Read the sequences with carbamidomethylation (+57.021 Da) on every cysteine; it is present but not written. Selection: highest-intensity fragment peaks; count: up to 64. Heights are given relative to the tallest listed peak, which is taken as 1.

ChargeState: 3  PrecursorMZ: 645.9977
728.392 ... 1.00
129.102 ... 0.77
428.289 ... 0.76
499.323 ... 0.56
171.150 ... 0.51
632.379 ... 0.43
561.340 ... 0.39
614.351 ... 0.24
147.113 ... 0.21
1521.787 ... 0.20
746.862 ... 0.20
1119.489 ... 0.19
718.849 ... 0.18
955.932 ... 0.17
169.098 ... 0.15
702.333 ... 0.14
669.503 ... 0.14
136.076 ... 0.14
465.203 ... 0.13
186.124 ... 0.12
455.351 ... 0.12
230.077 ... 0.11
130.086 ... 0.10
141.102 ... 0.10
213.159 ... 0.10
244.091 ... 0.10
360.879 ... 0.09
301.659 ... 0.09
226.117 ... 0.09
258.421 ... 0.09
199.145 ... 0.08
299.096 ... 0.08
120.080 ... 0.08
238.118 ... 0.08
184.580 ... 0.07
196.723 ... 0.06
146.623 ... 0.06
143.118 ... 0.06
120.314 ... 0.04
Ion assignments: {"y_1-H2O": 129.10, "y_1-NH3": 130.09, "Y immonium": 136.08, "y_1": 147.11, "b_2-NH3": 169.10, "b_2": 186.12, "LV internal": 213.16, "ND internal": 230.08, "y_4": 428.29, "y_5": 499.32, "b_5": 561.34, "y_6": 614.35, "b_6": 632.38, "y_7": 728.39}
Candidate: KGYLVAM(ox)TGDGVNDAPALK (prob. 0.90)
Modified residues: oxidation on M7
Calculated monoisotopic mass: 1934.9772 Da
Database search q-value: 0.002
Protein: P-type sodium-transporting ATPase4 (ATP4, A0A143ZZK9)
Protein's organism: Plasmodium falciparum
Observed mass: 1934.971 Da
Order taken from the database: K1-G2, Y3-V5, M7-V12, P16-L18

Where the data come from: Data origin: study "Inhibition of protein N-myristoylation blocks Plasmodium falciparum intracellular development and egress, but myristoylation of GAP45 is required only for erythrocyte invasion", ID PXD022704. Derived from Plasmodium falciparum 3D7. Conditions of this sample: strain: 3D7; material: schizont-stage parasites (saponin-lysed infected erythrocytes); treatment: vehicle (DMSO); time: 11 hours labelling, 34 to 45 hours post-invasion; medium: RPMI 1640 with Albumax II; extract: YnMyr-labelled proteins, neutravidin enriched. The protease here was trypsin. The data come from Q Exactive.